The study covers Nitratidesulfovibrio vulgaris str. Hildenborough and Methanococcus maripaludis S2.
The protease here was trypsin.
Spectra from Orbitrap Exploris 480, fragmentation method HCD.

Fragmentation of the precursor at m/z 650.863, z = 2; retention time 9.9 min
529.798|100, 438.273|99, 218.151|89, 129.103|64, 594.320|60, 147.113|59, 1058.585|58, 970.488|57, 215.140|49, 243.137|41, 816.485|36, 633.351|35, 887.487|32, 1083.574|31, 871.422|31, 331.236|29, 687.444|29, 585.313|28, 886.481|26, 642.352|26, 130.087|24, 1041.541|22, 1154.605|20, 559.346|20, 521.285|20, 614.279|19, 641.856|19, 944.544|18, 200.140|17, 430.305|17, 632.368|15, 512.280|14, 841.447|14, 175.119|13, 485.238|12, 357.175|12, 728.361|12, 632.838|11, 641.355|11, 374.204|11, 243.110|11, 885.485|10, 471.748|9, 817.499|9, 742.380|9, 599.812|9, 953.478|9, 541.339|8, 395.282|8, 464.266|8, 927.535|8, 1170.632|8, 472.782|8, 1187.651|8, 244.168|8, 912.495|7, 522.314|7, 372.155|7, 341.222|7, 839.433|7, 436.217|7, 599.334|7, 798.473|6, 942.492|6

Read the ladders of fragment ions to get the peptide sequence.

The 2+ precursor ion, m/z 650.863, has neutral mass 1299.711 Da.

y series, read from the C-terminus, beginning at water plus a proton (19.018):
y1 147.113: +128.095 = K
y2 218.151: +71.038 = A
y3 331.236: +113.085 = L/I
y4 430.305: +99.069 = V
y5 559.346: +129.041 = E
y6 687.444: +128.098 = K
y7 816.485: +129.041 = E
y8 944.544: +128.059 = Q
y9 1058.585: +114.041 = N
Delta mass, final y ion to intact peptide (MH+): 242.13 = a gap, perhaps E + L/I, or K + N

In the b series, reading runs from the N-terminus and begins at a proton (1.007):
b2 243.137: +242.130 = a gap, perhaps E + L/I, or K + N
b3 357.175: +114.038 = N
b4 485.238: +128.063 = Q
b5 614.279: +129.041 = E
b6 742.380: +128.101 = K
b7 871.422: +129.042 = E
b8 970.488: +99.066 = V
b9 1083.574: +113.086 = L/I
b10 1154.605: +71.031 = A
Spacing between the final b ion and MH+ minus water: 128.10 = K

So far the sequence reads (242.130 Da)NQEKEVLAK, with masses in place of the unread parts. Read L as L or I.

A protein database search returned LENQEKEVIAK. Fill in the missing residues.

242.130 Da is LE, whose residues add up to 242.127.
Whole peptide: calculated 1299.703 Da, measured 1299.711.

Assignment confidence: very strong
Ion assignments:
- 147.113: y1
- 218.151: y2
- 331.236: y3
- 430.305: y4
- 559.346: y5
- 687.444: y6
- 816.485: y7
- 944.544: y8
- 472.782: y8 2+
- 1058.585: y9
- 529.798: y9 2+
- 594.320: y10 2+
- 243.137: b2
- 357.175: b3
- 485.238: b4
- 614.279: b5
- 742.380: b6
- 871.422: b7
- 436.217: b7 2+
- 970.488: b8
- 1083.574: b9
- 1154.605: b10
- 129.103: y1-H2O
- 130.087: y1-NH3
- 200.140: y2-H2O
- 541.339: y5-H2O
- 798.473: y7-H2O
- 464.266: y8-NH3 2+
- 521.285: y9-NH3 2+
- 585.313: y10-H2O 2+
- 215.140: a2
- 942.492: a8
- 641.856: parent-H2O 2+
- 642.352: parent-NH3 2+
- 243.110: int(NQ)
- 372.155: int(ENQ)